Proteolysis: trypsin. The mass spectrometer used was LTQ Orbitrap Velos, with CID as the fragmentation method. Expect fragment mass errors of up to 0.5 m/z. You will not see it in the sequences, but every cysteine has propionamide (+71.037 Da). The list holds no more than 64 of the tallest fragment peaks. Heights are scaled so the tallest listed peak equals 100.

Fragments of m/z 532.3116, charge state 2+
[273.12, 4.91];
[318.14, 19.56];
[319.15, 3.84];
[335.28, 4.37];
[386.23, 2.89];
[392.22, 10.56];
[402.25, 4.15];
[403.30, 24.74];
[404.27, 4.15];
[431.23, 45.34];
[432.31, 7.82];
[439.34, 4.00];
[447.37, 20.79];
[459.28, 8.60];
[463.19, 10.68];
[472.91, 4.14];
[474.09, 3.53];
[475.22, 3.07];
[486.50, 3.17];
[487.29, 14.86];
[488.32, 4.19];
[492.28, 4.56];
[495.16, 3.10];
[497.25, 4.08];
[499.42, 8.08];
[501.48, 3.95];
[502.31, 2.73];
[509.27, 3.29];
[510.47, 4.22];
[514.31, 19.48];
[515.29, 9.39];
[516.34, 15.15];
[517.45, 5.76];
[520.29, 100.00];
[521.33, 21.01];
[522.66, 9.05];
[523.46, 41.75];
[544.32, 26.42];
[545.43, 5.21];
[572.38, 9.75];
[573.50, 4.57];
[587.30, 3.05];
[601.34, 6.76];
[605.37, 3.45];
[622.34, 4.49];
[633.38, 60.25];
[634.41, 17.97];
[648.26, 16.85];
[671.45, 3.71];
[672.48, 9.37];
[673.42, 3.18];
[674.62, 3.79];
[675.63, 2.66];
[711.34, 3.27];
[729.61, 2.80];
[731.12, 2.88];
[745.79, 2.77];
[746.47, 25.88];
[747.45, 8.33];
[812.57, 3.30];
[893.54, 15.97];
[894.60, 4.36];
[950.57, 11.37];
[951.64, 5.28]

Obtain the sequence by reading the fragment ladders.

Precursor neutral mass is 1062.609 Da (m/z 532.3116, charge state 2+).

y ladder, read from the C-terminal end, beginning with water plus a proton (19.018):
y? 335.28: +316.26 = a gap, not read here
y? 392.22: +56.94 = G
y? 463.19: +70.97 = A
y? 520.29: +57.10 = G
y? 633.38: +113.09 = L/I
y? 746.47: +113.09 = L/I
y? 893.54: +147.07 = F
y? 950.57: +57.03 = G
Gap from the last y ion to MH+: 113.05 = L/I

b ions, from the N-terminus, starting at a proton (1.007):
b? 431.23: +430.22 = a gap, not read here
b? 544.32: +113.09 = L/I
b? 601.34: +57.02 = G
b? 672.48: +71.14 = A

Together the steps give LGFLLGAG{316.26}, with each open stretch written as its mass. L stands for leucine or isoleucine, which have the same mass.

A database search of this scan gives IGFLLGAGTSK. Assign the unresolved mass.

TSK accounts for the 316.26 gap (calc. 316.175).
Whole peptide: calculated 1062.607 Da, measured 1062.609.

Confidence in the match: confident
Fragment assignments:
y3	335.28
y4	392.22
y5	463.19
y6	520.29
y7	633.38
y8	746.47
y9	893.54
y9 2+	447.37
y10	950.57
b4	431.23
b5	544.32
b6	601.34
b7	672.48
b8-H2O	711.34
b9-H2O	812.57
a4	403.30
a5	516.34
b3 or y3-NH3	318.14
prec-H2O 2+	523.46
b4 isotope	432.31
y6 isotope	521.33
b5 isotope	545.43
y7 isotope	634.41
b7 isotope	673.42
y8 isotope	747.45
y9 isotope	894.60
y10 isotope	951.64